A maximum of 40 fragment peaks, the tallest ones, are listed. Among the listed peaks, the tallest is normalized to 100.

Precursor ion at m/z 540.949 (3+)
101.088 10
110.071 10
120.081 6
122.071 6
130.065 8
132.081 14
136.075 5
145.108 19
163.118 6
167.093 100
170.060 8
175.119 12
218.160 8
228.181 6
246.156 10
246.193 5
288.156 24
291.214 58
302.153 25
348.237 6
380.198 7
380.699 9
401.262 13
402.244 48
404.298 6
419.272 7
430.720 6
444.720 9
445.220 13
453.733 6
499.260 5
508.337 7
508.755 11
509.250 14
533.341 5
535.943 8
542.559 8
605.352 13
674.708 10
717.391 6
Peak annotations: 291.21 y(1) +K(itraq4); 419.27 y(2) +Q; 605.35 y(3) +W; 246.16 b(1) +(itraq4)-T; 302.15 b(3)²⁺ +YH(cam); 380.20 b(5)²⁺ +VG; 444.72 b(6)²⁺ +E; 401.26 y(2)-H2O; 402.24 y(2)-NH3; 218.16 a(1); 110.07 H immonium; 136.08 Y immonium; 145.11 intact tag
First choice: (itraq4)-TYH(cam)VGEQWQK(itraq4) - 0.75
Measured neutral mass: 1619.825 Da

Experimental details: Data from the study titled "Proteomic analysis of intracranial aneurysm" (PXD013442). Sampled organism(s): Homo sapiens. Conditions of this sample: material: brain vessel tissue; groups in itraq mix: control and three intracranial aneurysm subgroups (pooled). Protein digestion was performed with trypsin. Spectra from LTQ Orbitrap, fragmentation method HCD.